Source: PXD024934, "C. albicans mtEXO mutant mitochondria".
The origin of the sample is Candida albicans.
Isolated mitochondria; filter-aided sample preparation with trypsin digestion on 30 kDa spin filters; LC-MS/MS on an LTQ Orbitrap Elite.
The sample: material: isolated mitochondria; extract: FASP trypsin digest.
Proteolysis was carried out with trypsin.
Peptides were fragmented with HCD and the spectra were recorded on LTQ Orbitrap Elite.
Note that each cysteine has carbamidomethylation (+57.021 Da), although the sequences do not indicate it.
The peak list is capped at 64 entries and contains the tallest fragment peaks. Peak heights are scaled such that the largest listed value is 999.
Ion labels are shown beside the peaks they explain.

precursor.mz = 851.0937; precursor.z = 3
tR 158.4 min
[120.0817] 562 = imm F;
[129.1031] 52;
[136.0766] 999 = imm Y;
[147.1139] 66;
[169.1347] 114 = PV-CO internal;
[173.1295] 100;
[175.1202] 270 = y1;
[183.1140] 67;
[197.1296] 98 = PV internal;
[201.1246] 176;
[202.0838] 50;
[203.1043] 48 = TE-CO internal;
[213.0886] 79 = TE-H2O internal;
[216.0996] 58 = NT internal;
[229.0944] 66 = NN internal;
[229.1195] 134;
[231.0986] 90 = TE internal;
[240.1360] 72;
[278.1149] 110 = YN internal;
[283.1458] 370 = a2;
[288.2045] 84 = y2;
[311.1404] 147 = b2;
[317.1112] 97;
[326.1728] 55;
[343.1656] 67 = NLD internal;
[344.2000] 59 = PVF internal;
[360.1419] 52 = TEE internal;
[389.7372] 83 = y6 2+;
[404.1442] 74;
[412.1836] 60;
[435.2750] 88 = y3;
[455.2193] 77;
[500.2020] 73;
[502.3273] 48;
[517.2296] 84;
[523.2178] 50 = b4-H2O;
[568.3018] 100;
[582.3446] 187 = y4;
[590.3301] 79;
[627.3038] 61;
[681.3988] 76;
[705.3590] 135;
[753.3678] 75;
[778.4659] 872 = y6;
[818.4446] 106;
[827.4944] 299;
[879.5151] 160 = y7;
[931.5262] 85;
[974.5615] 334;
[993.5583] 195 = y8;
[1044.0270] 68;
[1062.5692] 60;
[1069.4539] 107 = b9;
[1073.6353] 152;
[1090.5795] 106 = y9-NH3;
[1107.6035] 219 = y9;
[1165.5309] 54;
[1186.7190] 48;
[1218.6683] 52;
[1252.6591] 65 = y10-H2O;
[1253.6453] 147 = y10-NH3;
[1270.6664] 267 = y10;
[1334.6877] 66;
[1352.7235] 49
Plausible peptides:
1. FYTEEGNLDLVYNNTPVFFIR, 0.99
Chemical formula: C120H171N27O35
Calculated mass: 2550.2431 Da
Precursor mass error: +6.3 ppm
Explained intensity: 65%
Protein: Peroxisomal catalase (CAT1, O13289)
Residues: 114-134
Taxon: Candida albicans
Measured neutral mass: 2550.259 Da
Order taken from the database: F1-Y2, T3-D9, L10-V11, P16-V17
Further peaks fit a co-eluting peptide: EVAQEYPDVSLDFELLDNTSLR [z=3] - b2 229.1195, y5 590.3301, y6 705.3590, y7 818.4446, y8 931.5262